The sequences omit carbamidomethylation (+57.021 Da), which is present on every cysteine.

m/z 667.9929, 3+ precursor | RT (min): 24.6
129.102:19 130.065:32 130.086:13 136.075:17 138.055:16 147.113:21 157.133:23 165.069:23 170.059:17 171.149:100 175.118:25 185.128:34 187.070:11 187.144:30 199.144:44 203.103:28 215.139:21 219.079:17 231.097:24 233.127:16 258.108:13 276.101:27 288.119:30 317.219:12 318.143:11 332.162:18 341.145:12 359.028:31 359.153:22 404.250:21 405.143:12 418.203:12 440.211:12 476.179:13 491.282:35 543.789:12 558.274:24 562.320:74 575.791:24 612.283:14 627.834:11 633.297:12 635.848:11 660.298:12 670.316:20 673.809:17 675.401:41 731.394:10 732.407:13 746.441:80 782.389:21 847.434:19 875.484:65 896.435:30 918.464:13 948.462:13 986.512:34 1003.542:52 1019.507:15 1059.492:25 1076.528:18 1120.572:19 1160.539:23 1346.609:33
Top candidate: VVTEGAVGETYNIGGHNER
Certainty: 0.99
PTMs: none
Molecular formula: C84H132N26O31
Calculated monoisotopic mass: 2000.9552 Da
Share of listed intensity explained: 28%
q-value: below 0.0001
Order not shown by the fragments: T3-V7, G8-E9, I13-G14, G15-H16, N17-E18
Fragment annotation: 175.118 y1 | 418.203 y3 | 612.283 y5 | 782.389 y7 | 896.435 y8 | 1059.492 y9 | 1160.539 y10 | 1346.609 y12 | 673.809 y12^2 | 199.144 b2 | 440.211 y8-NH3^2 | 171.149 a2 | 258.108 EGA internal | 288.119 TEG internal | 359.153 TEGA internal | 136.075 imm. Y

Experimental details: Cleaved with trypsin. Instrument and fragmentation method: Q Exactive, HCD.